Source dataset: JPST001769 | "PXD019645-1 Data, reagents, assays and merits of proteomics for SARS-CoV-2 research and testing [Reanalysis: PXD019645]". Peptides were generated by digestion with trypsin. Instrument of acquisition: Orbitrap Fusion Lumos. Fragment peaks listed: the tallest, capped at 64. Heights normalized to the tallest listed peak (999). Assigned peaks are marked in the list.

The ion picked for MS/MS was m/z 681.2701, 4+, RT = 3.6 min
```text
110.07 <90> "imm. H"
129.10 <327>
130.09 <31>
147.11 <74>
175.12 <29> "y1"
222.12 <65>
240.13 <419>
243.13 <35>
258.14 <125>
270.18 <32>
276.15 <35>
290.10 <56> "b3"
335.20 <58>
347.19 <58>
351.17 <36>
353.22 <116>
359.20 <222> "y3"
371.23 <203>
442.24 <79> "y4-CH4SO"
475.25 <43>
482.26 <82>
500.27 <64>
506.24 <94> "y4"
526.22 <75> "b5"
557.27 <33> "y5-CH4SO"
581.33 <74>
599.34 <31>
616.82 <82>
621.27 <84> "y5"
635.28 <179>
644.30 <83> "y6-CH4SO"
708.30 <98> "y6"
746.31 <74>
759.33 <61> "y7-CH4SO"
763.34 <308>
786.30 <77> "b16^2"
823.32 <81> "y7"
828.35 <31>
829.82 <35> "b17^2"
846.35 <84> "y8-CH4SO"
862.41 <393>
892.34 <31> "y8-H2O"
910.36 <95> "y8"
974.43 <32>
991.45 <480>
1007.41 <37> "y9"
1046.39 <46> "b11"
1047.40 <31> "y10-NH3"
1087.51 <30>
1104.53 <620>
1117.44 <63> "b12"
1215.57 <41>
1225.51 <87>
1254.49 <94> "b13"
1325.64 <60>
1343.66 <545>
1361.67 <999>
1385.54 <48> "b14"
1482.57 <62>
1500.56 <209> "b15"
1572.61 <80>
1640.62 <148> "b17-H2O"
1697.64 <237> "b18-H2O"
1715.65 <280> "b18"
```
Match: SSDVHSSGSSDAHMDASGPSDSDM[Oxidation]PSR
Estimated probability: 99%
Runners-up: none
Molecular formula: C103H160N34O49S2 | Calculated mass: 2721.0515 Da | Precursor error: -0.1 ppm | Intensity explained: 30% | Bond coverage: 17 of 26 | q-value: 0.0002
Probable co-eluting peptide: EKLEVQC[Carbamidomethyl]QAEK/2 at m/z 681.34, with y1 147.11, b2 258.14, y2 276.15, y3 347.19, b3 371.23, y4 475.25, b4 500.27, b5 599.34, y5 635.28, y6 763.34, y7 862.41, y8 991.45, y9 1104.53, b10 1215.57